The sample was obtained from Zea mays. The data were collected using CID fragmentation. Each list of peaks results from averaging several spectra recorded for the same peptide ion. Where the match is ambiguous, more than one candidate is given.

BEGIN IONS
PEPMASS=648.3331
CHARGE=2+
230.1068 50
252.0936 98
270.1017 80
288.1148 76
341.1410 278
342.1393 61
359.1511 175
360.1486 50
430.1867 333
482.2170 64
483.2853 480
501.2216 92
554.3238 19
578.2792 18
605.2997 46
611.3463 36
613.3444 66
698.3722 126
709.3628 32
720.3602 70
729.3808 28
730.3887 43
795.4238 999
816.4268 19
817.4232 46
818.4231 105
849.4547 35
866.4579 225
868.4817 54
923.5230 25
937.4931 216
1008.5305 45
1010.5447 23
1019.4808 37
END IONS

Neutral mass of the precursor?
In daltons, 1294.652, from (m/z − 1.00728) × 2.

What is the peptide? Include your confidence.
[Acetyl]-ASSAAAPSGAPPAAK (near certain, 99%)

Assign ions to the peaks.
230.1068,int(SAA)
270.1017,b3-H2O
288.1148,b3
341.1410,b4-H2O
342.1393,b4-H2O isotope
359.1511,b4
360.1486,b4 isotope
430.1867,b5
483.2853,y5
501.2216,b6
554.3238,y6
611.3463,y7
698.3722,y8
795.4238,y9
866.4579,y10
937.4931,y11
1008.5305,y12